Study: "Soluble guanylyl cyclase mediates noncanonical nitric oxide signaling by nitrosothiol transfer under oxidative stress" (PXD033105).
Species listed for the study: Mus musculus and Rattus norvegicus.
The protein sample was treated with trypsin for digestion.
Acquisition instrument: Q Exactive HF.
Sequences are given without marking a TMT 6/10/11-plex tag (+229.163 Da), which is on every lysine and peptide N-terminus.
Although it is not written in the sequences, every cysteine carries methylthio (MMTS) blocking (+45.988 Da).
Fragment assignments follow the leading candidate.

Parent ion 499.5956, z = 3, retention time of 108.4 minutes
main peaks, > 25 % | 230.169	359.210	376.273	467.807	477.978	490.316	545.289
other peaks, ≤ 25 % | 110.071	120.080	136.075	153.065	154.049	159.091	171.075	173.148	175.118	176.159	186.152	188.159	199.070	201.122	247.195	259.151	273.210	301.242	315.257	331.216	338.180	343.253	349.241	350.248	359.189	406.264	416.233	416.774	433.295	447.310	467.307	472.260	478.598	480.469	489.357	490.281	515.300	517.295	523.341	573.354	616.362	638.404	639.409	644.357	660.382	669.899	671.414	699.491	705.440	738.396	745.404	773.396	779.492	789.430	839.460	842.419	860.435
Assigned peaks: 159.091 = Imm-W; 230.169 = whole tag; 331.216 = a1; 359.210 = b1; 376.273 = y1; 433.295 = y2; 490.316 = y3; 517.295 = a2; 545.289 = b2; 573.354 = y4-CH4SO; 616.362 = a3; 644.357 = b3; 660.382 = y5-CH4SO; 745.404 = a4; 773.396 = b4; 789.430 = y6-CH4SO; 842.419 = b5-H2O; 860.435 = b5
What it could be: {"EWVESM[Oxidation]GGK": "almost certain, 99%"}
Calculated mass: 1495.7747 Da
Error: -6.5 ppm
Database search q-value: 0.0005
Residues whose order the peaks leave open: none